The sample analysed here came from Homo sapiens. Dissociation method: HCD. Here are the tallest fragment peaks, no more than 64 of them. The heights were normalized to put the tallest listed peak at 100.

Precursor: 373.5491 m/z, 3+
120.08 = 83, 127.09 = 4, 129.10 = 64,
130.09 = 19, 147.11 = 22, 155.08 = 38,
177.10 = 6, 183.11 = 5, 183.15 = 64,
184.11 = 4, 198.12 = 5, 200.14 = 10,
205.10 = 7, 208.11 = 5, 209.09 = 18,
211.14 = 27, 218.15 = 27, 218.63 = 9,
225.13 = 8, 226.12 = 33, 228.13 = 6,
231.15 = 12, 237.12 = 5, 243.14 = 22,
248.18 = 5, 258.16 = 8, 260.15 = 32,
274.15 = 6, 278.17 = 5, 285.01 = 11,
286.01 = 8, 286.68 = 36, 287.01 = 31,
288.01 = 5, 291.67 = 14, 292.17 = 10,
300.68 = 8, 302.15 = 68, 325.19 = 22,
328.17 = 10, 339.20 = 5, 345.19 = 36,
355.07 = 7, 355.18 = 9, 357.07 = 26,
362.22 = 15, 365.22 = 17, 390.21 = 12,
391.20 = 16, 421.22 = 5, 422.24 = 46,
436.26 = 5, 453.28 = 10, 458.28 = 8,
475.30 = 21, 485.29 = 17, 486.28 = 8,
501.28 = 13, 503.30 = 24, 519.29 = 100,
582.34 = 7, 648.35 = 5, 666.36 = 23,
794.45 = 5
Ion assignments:
- 147.11: y1+
- 218.15: y2+
- 365.22: y3+
- 183.11: y3++
- 422.24: y4+
- 519.29: y5+
- 260.15: y5++
- 666.36: y6+
- 794.45: y7+
- 211.14: b2+
- 325.19: b3+
- 453.28: b4+
- 300.68: b5++
- 129.10: y1-H2O+
- 130.09: y1-NH3+
- 200.14: y2-H2O+
- 436.26: b4-NH3+
- 218.63: b4-NH3++
- 582.34: b5-H2O+
- 291.67: b5-H2O++
- 292.17: b5-NH3++
- 183.15: a2+
- 127.09: int(PG-CO)
- 155.08: int(PG)
- 177.10: int(GF-CO)
- 205.10: int(GF)
- 228.13: int(LN)
- 243.14: int(NK)
- 302.15: int(FPG)
- 390.21: int(NKF)
- 503.30: int(LNKF)
- 120.08: immonium F
Top hit: PLNKFPGFAK (99%)
Chemical formula: C55H83N13O12
Theoretical neutral mass: 1117.6284 Da
Error: -2.6 ppm
Backbone bonds with an ion: 8 of 9